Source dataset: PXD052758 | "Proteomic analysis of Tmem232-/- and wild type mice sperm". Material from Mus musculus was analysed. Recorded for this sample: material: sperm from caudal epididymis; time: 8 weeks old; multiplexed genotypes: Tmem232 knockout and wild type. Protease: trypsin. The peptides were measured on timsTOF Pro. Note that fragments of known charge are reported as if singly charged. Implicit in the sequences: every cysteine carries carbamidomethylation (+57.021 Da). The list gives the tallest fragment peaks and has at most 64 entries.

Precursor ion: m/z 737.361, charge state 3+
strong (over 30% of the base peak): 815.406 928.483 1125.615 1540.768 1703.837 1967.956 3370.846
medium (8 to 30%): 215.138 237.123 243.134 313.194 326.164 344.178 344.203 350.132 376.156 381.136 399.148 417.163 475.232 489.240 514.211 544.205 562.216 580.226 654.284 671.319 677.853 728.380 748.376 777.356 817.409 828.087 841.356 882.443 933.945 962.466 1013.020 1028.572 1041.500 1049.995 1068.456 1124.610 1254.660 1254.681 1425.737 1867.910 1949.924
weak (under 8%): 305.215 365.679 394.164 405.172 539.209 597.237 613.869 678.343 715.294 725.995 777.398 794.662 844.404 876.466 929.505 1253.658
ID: LETYYN[Deamidated]ATEPVISFYDKR (0.99)
Mods: deamidation on N6
Elemental formula: C102H148N22O33
Monoisotopic mass: 2209.0579 Da
Share of listed intensity explained: 54%
Bond coverage: 11 of 17
Fragment matches: y14 = 1703.837, y6 = 815.406, y13 = 1540.768, y9 iso1 = 1125.615, y7 = 928.483, y16 = 1967.956, y11²⁺ = 677.853, y9 = 1124.610, y12 = 1425.737, y15²⁺ = 933.945, y5 = 728.380, b2 = 243.134, b3 = 344.178, b9-H2O = 1068.456, a2 = 215.138, N[Deamidated]ATE internal = 417.163, y16-H2O = 1949.924, b4-H2O = 489.240, y10 = 1253.658, ETY internal = 394.164